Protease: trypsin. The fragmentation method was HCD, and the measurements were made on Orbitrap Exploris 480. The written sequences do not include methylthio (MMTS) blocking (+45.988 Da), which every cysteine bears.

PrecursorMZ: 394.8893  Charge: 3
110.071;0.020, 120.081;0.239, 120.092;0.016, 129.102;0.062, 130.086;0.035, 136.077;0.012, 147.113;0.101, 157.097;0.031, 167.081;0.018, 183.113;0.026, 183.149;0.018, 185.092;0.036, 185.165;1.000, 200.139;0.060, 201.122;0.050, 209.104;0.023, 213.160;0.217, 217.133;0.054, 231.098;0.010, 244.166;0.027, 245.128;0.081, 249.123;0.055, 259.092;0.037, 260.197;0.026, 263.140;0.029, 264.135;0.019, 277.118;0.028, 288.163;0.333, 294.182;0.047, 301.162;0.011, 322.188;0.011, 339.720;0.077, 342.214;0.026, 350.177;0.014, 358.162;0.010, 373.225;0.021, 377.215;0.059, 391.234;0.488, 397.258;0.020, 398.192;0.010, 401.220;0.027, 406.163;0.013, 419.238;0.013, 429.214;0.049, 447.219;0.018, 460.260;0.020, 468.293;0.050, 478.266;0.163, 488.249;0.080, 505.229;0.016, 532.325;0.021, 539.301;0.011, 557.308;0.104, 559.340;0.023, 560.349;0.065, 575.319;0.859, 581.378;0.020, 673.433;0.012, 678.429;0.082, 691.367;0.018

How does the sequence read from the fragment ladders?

The precursor at m/z 394.8893 with charge 3+ has a neutral mass of 1181.646 Da.

Series: y; read from: C-terminus; start: water plus a proton (19.018):
y1 147.113: +128.095 = K
y2 260.197: +113.084 = L/I
y3 397.258: +137.061 = H
y4 468.293: +71.035 = A
y5 581.378: +113.085 = L/I
y6 678.429: +97.051 = P
MH+ - last y ion: 504.22 = a stretch that the mass alone does not identify

b series from the N-terminal end, starting value H+ (1.007):
b2 277.118: +276.111 = a gap (could be E + F, in either order)
b3 406.163: +129.045 = E
b4 505.229: +99.066 = V

Putting the steps together: [276.111 Da]EVPLAHLK. This is not a full sequence. L is written for L/I.

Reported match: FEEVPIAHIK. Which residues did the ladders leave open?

The gap of 276.111 is FE, calculated 276.111.
Its calculated mass is 1181.644 Da, and the precursor gives 1181.646.

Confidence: 0.99
Peak labels:
H immonium 110.07
F immonium 120.08
y1-H2O 129.10
y1-NH3 130.09
y1 147.11
a2 249.12
y2 260.20
b2 277.12
y6 2+ 339.72
y3 397.26
b3 406.16
y4 468.29
b4 505.23
y5 581.38
y6 678.43